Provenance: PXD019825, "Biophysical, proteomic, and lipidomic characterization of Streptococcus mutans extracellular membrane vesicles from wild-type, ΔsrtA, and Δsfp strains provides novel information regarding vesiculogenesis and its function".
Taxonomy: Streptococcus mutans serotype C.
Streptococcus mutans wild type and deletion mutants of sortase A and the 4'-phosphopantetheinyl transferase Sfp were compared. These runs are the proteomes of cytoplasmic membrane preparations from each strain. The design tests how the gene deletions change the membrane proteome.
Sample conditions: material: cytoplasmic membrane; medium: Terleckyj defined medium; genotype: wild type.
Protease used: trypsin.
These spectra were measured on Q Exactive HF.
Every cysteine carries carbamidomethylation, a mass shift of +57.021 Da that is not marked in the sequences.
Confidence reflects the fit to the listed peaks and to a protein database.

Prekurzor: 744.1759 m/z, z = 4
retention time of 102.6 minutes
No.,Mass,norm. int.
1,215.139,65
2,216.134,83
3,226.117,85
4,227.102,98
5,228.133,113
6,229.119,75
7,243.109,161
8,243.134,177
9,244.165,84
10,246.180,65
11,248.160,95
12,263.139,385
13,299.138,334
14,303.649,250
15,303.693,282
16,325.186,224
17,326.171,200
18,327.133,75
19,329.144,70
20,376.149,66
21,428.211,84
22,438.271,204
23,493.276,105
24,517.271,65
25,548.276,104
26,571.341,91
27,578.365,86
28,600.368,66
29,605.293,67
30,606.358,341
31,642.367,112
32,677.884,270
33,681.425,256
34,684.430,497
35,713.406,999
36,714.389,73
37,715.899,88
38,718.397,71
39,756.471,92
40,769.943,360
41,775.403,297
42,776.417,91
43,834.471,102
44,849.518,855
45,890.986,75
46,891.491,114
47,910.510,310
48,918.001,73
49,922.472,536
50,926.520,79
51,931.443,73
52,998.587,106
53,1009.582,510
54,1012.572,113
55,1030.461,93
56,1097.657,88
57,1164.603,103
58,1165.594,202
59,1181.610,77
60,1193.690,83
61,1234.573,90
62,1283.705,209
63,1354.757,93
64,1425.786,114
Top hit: SKIIELPEVLANQIAAGEVIERPASVVK
Assignment confidence: 90%
Alternatives: none in contention
Modifications: none
Calculated mass: 2972.6910 Da
Matched intensity: 42%
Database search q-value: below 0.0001
Source protein: DNA mismatch repair protein MutL (mutL, Q8DRX0)
Organism: Streptococcus mutans
Stretches of unproven order: S1-K2, I3-E5, P7-E8, N12-Q13, G17-E18, I20-E21, P23-V26, V27-K28
Annotation: 216.13: b(2); 246.18: y(2); 326.17: internal-PEV; 329.14: internal-AAGE; 571.34: b(5); 600.37: y(6); 642.37: y(12)++; 677.88: y(13)++; 684.43: b(6); 713.41: y(14)++; 718.40: b(13)++; 756.47: y(7); 769.94: y(15)++; 890.99: y(17)++; 891.49: y(17)++ isotope; 910.51: b(8); 918.00: y(18)-NH3++; 926.52: y(18)++; 998.59: y(9); 1009.58: b(9); 1097.66: y(10); 1193.69: y(23)-NH3++; 1283.71: y(12); 1354.76: y(13); 1425.79: y(14)